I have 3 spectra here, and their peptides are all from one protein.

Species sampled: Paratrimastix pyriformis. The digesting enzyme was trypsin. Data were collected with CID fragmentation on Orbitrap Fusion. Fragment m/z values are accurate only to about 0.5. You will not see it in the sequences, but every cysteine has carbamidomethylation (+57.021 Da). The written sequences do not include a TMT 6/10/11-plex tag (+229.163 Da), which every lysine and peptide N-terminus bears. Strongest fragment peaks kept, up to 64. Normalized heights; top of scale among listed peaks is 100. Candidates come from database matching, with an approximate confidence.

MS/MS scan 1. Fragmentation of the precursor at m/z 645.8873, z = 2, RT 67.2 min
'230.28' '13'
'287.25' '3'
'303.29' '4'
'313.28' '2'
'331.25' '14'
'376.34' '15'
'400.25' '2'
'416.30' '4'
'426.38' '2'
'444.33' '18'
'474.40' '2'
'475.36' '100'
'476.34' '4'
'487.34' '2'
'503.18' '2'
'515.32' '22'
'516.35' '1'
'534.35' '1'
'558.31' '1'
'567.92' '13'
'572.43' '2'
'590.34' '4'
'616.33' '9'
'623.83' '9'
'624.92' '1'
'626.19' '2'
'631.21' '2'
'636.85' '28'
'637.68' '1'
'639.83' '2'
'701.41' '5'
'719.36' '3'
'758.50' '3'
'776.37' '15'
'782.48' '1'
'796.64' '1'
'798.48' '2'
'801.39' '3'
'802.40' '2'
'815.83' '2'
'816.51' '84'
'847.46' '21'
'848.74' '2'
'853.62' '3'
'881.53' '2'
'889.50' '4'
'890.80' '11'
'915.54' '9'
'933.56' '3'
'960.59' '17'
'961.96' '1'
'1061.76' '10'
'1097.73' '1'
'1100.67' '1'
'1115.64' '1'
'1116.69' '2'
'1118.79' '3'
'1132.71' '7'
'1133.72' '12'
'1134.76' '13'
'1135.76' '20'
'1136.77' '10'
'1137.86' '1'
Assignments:
| m/z | ion |
|---|---|
| 376.34 | y_1 |
| 475.36 | y_2 |
| 590.34 | y_3 |
| 776.37 | y_5 |
| 847.46 | y_6 |
| 960.59 | y_7 |
| 331.25 | b_1 |
| 444.33 | b_2 |
| 515.32 | b_3 |
| 701.41 | b_5 |
| 816.51 | b_6 |
| 915.54 | b_7 |
| 572.43 | y_3-H2O |
| 758.50 | y_5-H2O |
| 426.38 | b_2-H2O |
| 798.48 | b_6-H2O |
| 303.29 | a_1 |
| 416.30 | a_2 |
| 487.34 | a_3 |
| 636.85 | parent-H2O 2+ |
| 476.34 | y_2 isotope |
| 516.35 | b_3 isotope |
Best hit: TLAEGDVK
Conf.: 98%
Lower-ranked matches: -

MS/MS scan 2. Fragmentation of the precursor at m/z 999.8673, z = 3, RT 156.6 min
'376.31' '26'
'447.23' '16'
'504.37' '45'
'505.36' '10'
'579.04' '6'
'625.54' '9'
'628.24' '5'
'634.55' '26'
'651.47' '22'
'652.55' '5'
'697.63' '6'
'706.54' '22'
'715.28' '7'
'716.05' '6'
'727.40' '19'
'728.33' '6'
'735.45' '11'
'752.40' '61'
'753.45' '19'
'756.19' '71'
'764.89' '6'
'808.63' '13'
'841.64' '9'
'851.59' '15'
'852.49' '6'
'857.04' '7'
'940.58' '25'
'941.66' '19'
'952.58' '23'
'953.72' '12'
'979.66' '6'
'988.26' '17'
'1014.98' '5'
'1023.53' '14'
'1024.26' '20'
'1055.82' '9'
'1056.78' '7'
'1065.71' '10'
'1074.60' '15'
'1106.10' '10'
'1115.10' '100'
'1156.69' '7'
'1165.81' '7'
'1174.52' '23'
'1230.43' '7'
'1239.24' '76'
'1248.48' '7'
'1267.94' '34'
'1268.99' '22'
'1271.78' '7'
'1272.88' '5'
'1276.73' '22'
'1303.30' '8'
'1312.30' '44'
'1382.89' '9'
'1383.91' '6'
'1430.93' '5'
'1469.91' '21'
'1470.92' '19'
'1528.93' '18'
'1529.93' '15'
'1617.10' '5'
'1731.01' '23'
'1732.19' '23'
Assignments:
| m/z | ion |
|---|---|
| 376.31 | y_1 |
| 447.23 | y_2 |
| 504.37 | y_3 |
| 651.47 | y_4 |
| 752.40 | y_5 |
| 851.59 | y_6 |
| 952.58 | y_7 |
| 1267.94 | y_10 |
| 1382.89 | y_11 |
| 1469.91 | y_12 |
| 628.24 | b_4 |
| 727.40 | b_5 |
| 841.64 | b_6 |
| 940.58 | b_7 |
| 1055.82 | b_8 |
| 1156.69 | b_9 |
| 579.04 | b_9 2+ |
| 1271.78 | b_10 |
| 715.28 | b_12 2+ |
| 1528.93 | b_13 |
| 764.89 | b_13 2+ |
| 808.63 | b_14 2+ |
| 1731.01 | b_15 |
| 988.26 | b_17 2+ |
| 1174.52 | b_21 2+ |
| 706.54 | b_12-H2O 2+ |
| 756.19 | b_13-H2O 2+ |
| 857.04 | b_15-H2O 2+ |
| 634.55 | y_10 2+ or y_4-NH3 |
| 735.45 | y_12 2+ or y_5-NH3 |
| 1023.53 | y_8 or b_18 2+ |
| 505.36 | y_3 isotope |
| 652.55 | y_4 isotope |
| 728.33 | b_5 isotope |
| 753.45 | y_5 isotope |
| 852.49 | y_6 isotope |
| 941.66 | b_7 isotope |
| 953.72 | y_7 isotope |
| 1056.78 | b_8 isotope |
| 1268.99 | y_10 isotope |
| 1272.88 | b_10 isotope |
| 1383.91 | y_11 isotope |
| 1470.92 | y_12 isotope |
| 1529.93 | b_13 isotope |
| 1732.19 | b_15 isotope |
Best hit: AVDLVNVDTDGTVSDPFATVTFGAK
Conf.: 99%
Lower-ranked matches: -

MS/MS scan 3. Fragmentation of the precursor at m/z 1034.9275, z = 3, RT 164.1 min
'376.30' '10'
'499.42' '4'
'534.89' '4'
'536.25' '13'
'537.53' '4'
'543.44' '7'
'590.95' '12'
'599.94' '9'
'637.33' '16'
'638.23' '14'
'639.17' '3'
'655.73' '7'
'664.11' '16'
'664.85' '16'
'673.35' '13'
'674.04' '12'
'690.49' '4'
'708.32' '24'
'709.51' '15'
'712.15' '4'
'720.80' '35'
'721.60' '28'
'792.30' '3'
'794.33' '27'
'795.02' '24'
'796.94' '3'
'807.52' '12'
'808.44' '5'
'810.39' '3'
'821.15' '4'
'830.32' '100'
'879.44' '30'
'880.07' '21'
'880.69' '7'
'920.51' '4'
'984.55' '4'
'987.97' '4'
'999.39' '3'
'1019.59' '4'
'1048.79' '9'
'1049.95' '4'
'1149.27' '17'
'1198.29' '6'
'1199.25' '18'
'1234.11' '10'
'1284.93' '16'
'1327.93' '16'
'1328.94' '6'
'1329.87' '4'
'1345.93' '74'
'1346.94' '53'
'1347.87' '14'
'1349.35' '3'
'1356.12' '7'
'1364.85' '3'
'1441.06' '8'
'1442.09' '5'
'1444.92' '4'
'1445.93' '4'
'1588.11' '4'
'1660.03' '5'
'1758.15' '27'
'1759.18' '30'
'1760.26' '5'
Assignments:
| m/z | ion |
|---|---|
| 376.30 | y_1 |
| 536.25 | y_2 |
| 637.33 | y_3 |
| 708.32 | y_4 |
| 807.52 | y_5 |
| 920.51 | y_6 |
| 1048.79 | y_7 |
| 1345.93 | y_10 |
| 673.35 | y_10 2+ |
| 1444.92 | y_11 |
| 499.42 | b_3 |
| 984.55 | b_8 |
| 599.94 | b_10 2+ |
| 1327.93 | b_11 |
| 1441.06 | b_12 |
| 720.80 | b_12 2+ |
| 1588.11 | b_13 |
| 794.33 | b_13 2+ |
| 830.32 | b_14 2+ |
| 1758.15 | b_15 |
| 1198.29 | b_21 2+ |
| 1234.11 | b_22 2+ |
| 690.49 | y_4-H2O |
| 712.15 | b_12-H2O 2+ |
| 821.15 | b_14-H2O 2+ |
| 879.44 | b_15 2+ or y_14-H2O 2+ |
| 808.44 | y_5 isotope |
| 1049.95 | y_7 isotope |
| 1328.94 | b_11 isotope |
| 1346.94 | y_10 isotope |
| 1442.09 | b_12 isotope |
| 1445.93 | y_11 isotope |
| 1759.18 | b_15 isotope |
Best hit: VAVGTQAQTIEIFAVPSLQLVATCK
Conf.: 99%
Lower-ranked matches: -

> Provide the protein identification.
Microtubule-associated protein (PAPYR_3485, A0ABQ8USV7).

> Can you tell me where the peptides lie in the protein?
AVDLVNVDTDGTVSDPFATVTFGAK (9-33), TLAEGDVK (271-278), VAVGTQAQTIEIFAVPSLQLVATCK (668-692).

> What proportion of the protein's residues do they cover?
58 of 841 residues, which is 7%.